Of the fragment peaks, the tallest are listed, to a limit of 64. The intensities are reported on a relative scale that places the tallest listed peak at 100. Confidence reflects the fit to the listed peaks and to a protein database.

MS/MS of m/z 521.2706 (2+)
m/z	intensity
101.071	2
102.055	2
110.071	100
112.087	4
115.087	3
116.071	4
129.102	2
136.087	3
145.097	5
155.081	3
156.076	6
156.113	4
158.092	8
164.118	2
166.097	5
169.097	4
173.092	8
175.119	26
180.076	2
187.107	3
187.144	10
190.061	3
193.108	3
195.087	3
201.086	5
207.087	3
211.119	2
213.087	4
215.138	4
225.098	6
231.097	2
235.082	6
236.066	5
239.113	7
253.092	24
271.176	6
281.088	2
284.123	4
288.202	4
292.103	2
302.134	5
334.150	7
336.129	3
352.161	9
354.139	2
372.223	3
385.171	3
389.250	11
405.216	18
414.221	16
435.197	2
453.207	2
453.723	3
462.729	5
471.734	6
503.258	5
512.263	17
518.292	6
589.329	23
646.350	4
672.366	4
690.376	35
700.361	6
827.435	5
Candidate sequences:
1) VDHTAETIR, 0.99
Modified residues: none; Elemental formula: C43H72N14O16; Precursor error: +1.5 ppm; Share of listed intensity explained: 83%; Backbone bonds with an ion: 8 of 8; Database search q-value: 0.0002; Precursor neutral mass: 1040.527 Da
Peak assignments: 102.055 [imm. E], 110.071 [imm. H], 112.087 [imm. R-NH3], 145.097 [int(TA-CO)], 155.081 [int(TA-H2O)], 158.092 [y(1)-NH3+], 173.092 [int(TA)], 175.119 [y(1)+], 187.107 [a(2)+], 187.144 [int(TI-CO)], 201.086 [int(AE)], 211.119 [int(HT-CO)], 213.087 [int(ET-H2O)], 215.138 [int(TI)], 225.098 [int(DH-CO)], 231.097 [int(ET)], 239.113 [int(HT)], 253.092 [int(DH)], 271.176 [y(2)-NH3+], 284.123 [int(TAE-H2O)], 288.202 [y(2)+], 302.134 [int(TAE)], 334.150 [b(3)-H2O+], 336.129 [int(DHT-H2O)], 352.161 [b(3)+], 354.139 [int(DHT)], 372.223 [y(3)-NH3+], 389.250 [y(3)+], 405.216 [y(7)-H2O++], 414.221 [y(7)++], 435.197 [b(4)-H2O+], 453.207 [b(4)+], 462.729 [y(8)-H2O++], 471.734 [y(8)++], 512.263 [p-H2O++], 518.292 [y(4)+], 589.329 [y(5)+], 672.366 [y(6)-H2O+], 690.376 [y(6)+], 827.435 [y(7)+]

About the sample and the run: Sample from Brugia malayi. Recorded for this sample: material: microfilariae; time: microfilariae; treatment: PNGase F deglycosylation in 18O water; extract: total tryptic peptides (no enrichment). The digestion used trypsin. Measured on Q Exactive (HCD).